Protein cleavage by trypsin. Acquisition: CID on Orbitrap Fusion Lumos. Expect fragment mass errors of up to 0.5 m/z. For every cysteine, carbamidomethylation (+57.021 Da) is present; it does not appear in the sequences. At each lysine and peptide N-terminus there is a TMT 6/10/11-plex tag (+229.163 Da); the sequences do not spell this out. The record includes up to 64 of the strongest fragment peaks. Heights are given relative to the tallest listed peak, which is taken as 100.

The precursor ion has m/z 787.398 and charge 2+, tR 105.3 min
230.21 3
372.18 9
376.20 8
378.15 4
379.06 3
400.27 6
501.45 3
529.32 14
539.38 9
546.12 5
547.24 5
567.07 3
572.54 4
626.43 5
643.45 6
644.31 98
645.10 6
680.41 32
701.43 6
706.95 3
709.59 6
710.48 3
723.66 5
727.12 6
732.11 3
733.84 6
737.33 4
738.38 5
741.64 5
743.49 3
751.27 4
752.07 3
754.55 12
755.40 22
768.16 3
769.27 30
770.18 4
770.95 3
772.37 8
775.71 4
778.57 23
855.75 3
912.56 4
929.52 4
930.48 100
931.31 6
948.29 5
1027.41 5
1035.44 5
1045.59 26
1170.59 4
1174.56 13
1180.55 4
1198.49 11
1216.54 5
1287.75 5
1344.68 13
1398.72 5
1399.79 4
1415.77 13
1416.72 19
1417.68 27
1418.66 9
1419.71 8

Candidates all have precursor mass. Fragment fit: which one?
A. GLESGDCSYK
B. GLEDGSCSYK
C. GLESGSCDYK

B, that is, GLEDGSCSYK. The matched b and y ions number 12 for A, 14 for B and 10 for C.

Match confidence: 99%
Annotated peaks:
mz,ion
376.20,y1
539.38,y2
930.48,y6
1045.59,y7
1174.56,y8
1287.75,y9
400.27,b2
529.32,b3
701.43,b5
1035.44,b8
1198.49,b9
912.56,y6-H2O
1027.41,y7-H2O
1180.55,b9-H2O
372.18,a2
501.45,a3
1170.59,a9
644.31,b4 or y9^2+
778.57,precursor-H2O^2+
931.31,y6 iso1